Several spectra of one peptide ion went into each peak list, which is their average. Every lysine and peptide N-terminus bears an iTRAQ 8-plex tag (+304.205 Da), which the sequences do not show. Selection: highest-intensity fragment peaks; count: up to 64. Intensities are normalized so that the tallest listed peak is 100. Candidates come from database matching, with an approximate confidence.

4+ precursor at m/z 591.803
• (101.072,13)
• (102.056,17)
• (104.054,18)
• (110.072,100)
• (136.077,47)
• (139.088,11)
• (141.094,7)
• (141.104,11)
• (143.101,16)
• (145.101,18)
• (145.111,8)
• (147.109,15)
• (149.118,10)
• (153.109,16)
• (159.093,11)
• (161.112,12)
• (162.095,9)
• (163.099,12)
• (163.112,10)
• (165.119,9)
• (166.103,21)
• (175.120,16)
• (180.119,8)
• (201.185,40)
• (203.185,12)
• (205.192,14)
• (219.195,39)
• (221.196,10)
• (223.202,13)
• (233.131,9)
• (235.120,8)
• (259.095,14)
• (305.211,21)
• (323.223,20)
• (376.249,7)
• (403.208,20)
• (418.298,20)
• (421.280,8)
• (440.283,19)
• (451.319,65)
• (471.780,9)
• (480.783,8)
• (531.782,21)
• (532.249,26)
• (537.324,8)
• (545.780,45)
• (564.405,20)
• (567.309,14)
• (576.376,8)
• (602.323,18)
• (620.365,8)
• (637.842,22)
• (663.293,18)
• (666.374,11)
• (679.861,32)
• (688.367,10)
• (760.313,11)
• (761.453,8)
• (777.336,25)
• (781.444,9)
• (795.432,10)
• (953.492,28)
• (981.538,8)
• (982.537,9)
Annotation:
175.120 → y1 +R
403.208 → y3 +NN
532.249 → y4 +E
663.293 → y5 +M
777.336 → y6 +N
418.298 → b1 +L
781.444 → b4 +TFD
953.492 → b6 +GD
545.780 → b7 2+ +H
602.323 → b8 2+ +L
637.842 → b9 2+ +A
688.367 → b10 2+ +T
760.313 → y6-NH3
102.056 → imm(E)
104.054 → imm(M)
110.072 → imm(H)
305.211 → whole tag
Putative IDs:
1. LTFDGDHLATIVNMENNR (firm)
Mods: only the fixed ones; Monoisotopic mass: 2363.1846 Da; Explained intensity: 37%; Bonds covered: 12 of 17; Source protein: Penicillin-binding protein 1B (mrcB, P02919); Taxon: Escherichia coli; Residues the ladder does not order: T2-D4, G5-D6, I11-V12

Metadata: Derived from Escherichia coli. The experiment used HCD for fragmentation.